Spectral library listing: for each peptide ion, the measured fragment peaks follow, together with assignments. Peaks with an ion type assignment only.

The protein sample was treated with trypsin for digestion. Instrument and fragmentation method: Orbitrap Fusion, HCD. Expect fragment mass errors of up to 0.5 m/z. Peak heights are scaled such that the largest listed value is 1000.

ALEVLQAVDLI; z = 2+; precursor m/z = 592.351
[132.12 772] [y1],[157.09 676] [a2],
[185.13 774] [b2],[245.16 374] [y2],
[286.17 359] [a3],[314.19 1000] [b3],
[385.25 194] [a4],[413.29 681] [b4],
[526.33 342] [b5],[583.36 362] [precursor-18^2],
[626.37 192] [a6],[640.39 234] [y6-18],
[654.45 323] [b6],[725.45 605] [b7],
[726.35 255] [b7 13C],[824.51 188] [b8]
P(correct): 0.99